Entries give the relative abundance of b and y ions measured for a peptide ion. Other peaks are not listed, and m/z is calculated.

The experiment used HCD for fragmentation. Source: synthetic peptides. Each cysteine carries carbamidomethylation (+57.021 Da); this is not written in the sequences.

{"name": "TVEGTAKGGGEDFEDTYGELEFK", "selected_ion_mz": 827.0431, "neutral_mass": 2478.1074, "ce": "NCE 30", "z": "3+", "mz_values": [147.113,201.123,294.181,330.166,387.187,401.209,423.224,443.221,488.235,536.308,551.754,559.272,625.288,665.350,722.372,797.847,885.435,960.929,986.483,987.474,996.447,1075.482,1101.510,1102.501,1140.003,1230.552,1249.570,1377.621,1378.612,1492.648,1493.639,1792.755], "intensity_values": [19,95,59,9,3,2,20,3,2,36,6,3,2,12,100,3,64,9,45,25,8,20,65,68,42,26,7,9,9,3,6,7], "ann": ["y(1)","b(2)","y(2)","b(3)","b(4)","b(9)^2+","y(3)","y(7)^2+","b(5)","y(4)","b(12)^2+","b(6)","b(13)^2+","y(5)","y(6)","b(16)^2+","y(7)","y(17)^2+","y(8)","b(11)","y(18)^2+","y(20)^2+","y(9)","b(12)","y(21)^2+","y(10)","b(13)","y(11)","b(14)","y(12)","b(15)","y(16)"]}

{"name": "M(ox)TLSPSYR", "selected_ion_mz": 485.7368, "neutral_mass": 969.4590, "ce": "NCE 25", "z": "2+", "mz_values": [175.119,249.090,261.637,305.153,362.174,425.214,449.206,522.267,609.299,722.383,823.431], "intensity_values": [3,50,10,3,18,3,8,72,100,71,16], "ann": ["y(1)","b(2)","y(4)^2+","y(5)^2+","b(3)","y(3)","b(4)","y(4)","y(5)","y(6)","y(7)"]}

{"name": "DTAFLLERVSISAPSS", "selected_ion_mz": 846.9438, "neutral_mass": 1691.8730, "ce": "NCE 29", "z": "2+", "mz_values": [106.050,193.082,217.082,288.119,290.135,361.172,435.187,448.204,473.753,548.271,561.288,648.320,661.356,903.489,946.499,1032.532,1045.568,1132.600,1145.616,1245.684,1258.700,1332.716,1403.753], "intensity_values": [2,5,4,3,100,10,5,4,1,3,2,1,1,3,4,5,5,7,6,17,3,7,25], "ann": ["y(1)","y(2)","b(2)","b(3)","y(3)","y(4)","b(4)","y(5)","b(8)^2+","b(5)","y(6)","y(7)","b(6)","y(9)","b(8)","y(10)","b(9)","b(10)","y(11)","b(11)","y(12)","b(12)","b(13)"]}

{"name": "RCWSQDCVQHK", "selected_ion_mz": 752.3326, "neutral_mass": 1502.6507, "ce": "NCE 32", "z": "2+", "mz_values": [147.113,284.172,317.139,412.230,497.187,501.227,503.218,511.299,546.721,590.250,671.329,679.280,718.309,833.336,993.367,1001.447,1092.435,1187.526,1220.494,1357.552], "intensity_values": [13,74,5,9,4,5,5,5,4,6,22,32,8,62,23,5,37,4,100,7], "ann": ["y(1)","y(2)","b(2)","y(3)","b(7)^2+","y(8)^2+","b(3)","y(4)","b(8)^2+","b(4)","y(5)","b(10)^2+","b(5)","b(6)","b(7)","y(8)","b(8)","y(9)","b(9)","b(10)"]}

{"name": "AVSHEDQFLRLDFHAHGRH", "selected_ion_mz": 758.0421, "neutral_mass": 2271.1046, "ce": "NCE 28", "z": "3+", "mz_values": [156.077,171.113,258.145,357.681,369.199,395.204,431.215,506.258,524.246,577.295,592.296,623.321,639.273,679.863,706.352,714.354,753.397,779.886,817.427,848.416,861.423,874.940,883.934,939.461,1007.991,1051.507,1059.025,1411.696], "intensity_values": [42,29,7,12,10,12,34,17,17,29,10,10,17,10,53,15,12,8,46,10,32,61,7,100,25,86,8,8], "ann": ["y(1)","b(2)","b(3)","y(6)^2+","y(3)","b(4)","y(7)^2+","y(4)","b(5)","y(5)","b(10)^2+","y(10)^2+","b(6)","y(11)^2+","b(12)^2+","y(6)","y(12)^2+","b(13)^2+","y(13)^2+","b(14)^2+","y(7)","y(14)^2+","b(15)^2+","y(15)^2+","y(16)^2+","y(17)^2+","b(18)^2+","b(12)"]}

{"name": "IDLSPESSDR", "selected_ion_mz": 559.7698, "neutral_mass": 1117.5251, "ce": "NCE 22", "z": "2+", "mz_values": [175.119,229.118,342.202,345.656,377.178,389.172,429.234,445.714,464.210,503.228,593.253,690.305,777.337,890.421,1005.448], "intensity_values": [2,31,22,23,1,5,37,12,3,1,2,100,39,26,11], "ann": ["y(1)","b(2)","b(3)","y(6)^2+","y(3)","y(7)^2+","b(4)","y(8)^2+","y(4)","y(9)^2+","y(5)","y(6)","y(7)","y(8)","y(9)"]}

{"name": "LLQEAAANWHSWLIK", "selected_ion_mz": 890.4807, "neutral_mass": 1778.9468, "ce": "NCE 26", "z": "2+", "mz_values": [147.113,227.175,260.197,355.234,373.281,484.277,485.269,555.314,559.360,626.351,646.392,648.846,697.388,704.344,713.367,760.886,777.397,783.451,811.431,833.939,969.531,997.510,1083.573,1134.569,1154.611,1221.601,1225.648,1296.685,1407.680,1425.727,1520.765,1553.786,1633.849], "intensity_values": [49,34,47,49,32,39,9,37,24,30,55,10,17,17,14,17,83,41,15,34,36,13,63,17,98,12,100,67,20,63,24,18,20], "ann": ["y(1)","b(2)","y(2)","b(3)","y(3)","b(4)","y(7)^2+","b(5)","y(4)","b(6)","y(5)","y(11)^2+","b(7)","b(12)^2+","y(12)^2+","b(13)^2+","y(13)^2+","y(6)","b(8)","y(14)^2+","y(7)","b(9)","y(8)","b(10)","y(9)","b(11)","y(10)","y(11)","b(12)","y(12)","b(13)","y(13)","b(14)"]}

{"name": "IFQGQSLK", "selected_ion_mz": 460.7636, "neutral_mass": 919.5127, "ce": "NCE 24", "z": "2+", "mz_values": [147.113,261.160,330.687,347.229,389.218,404.222,475.287,532.309,660.367,807.436], "intensity_values": [4,33,5,3,7,18,1,36,100,43], "ann": ["y(1)","b(2)","y(6)^2+","y(3)","b(3)","y(7)^2+","y(4)","y(5)","y(6)","y(7)"]}

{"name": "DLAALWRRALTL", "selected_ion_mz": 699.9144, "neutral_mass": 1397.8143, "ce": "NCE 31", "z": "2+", "mz_values": [229.118,233.150,300.155,371.193,484.277,491.783,514.822,527.301,550.340,573.372,583.843,585.859,634.367,642.401,826.457], "intensity_values": [11,10,12,11,3,5,1,3,2,3,3,10,8,100,2], "ann": ["b(2)","y(2)","b(3)","b(4)","b(5)","b(8)^2+","y(8)^2+","b(9)^2+","y(9)^2+","y(5)","b(10)^2+","y(10)^2+","b(11)^2+","y(11)^2+","b(7)"]}

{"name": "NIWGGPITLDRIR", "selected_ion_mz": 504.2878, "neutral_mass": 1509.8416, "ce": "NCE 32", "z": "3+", "mz_values": [175.119,222.656,228.134,288.203,444.304,492.303,520.814,549.325,642.365,773.463], "intensity_values": [5,1,7,1,7,4,7,40,100,1], "ann": ["y(1)","y(3)^2+","b(2)","y(2)","y(3)","y(8)^2+","y(9)^2+","y(10)^2+","y(11)^2+","y(6)"]}

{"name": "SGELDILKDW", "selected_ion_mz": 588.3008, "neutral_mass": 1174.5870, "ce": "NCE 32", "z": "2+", "mz_values": [145.061,205.097,274.103,320.124,387.187,448.219,502.214,561.303,615.298,674.387,789.414,902.498,971.504], "intensity_values": [56,19,100,27,10,77,21,46,12,25,45,32,11], "ann": ["b(2)","y(1)","b(3)","y(2)","b(4)","y(3)","b(5)","y(4)","b(6)","y(5)","y(6)","y(7)","b(9)"]}

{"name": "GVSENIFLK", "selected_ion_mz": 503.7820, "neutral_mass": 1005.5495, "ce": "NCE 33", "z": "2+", "mz_values": [147.113,157.097,244.129,260.197,407.265,487.215,520.349,600.299,634.392,763.435,850.467,860.451], "intensity_values": [26,33,5,20,39,2,11,1,32,14,100,2], "ann": ["y(1)","b(2)","b(3)","y(2)","y(3)","b(5)","y(4)","b(6)","y(5)","y(6)","y(7)","b(8)"]}

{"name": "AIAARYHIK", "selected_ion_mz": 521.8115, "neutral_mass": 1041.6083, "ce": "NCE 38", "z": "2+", "mz_values": [147.113,185.128,242.156,256.166,260.197,392.217,429.751,486.293,646.367,783.426,787.457,858.494,896.510], "intensity_values": [100,20,7,9,29,31,12,12,14,85,12,74,18], "ann": ["y(1)","b(2)","b(5)^2+","b(3)","y(2)","b(7)^2+","y(7)^2+","y(8)^2+","b(6)","b(7)","y(6)","y(7)","b(8)"]}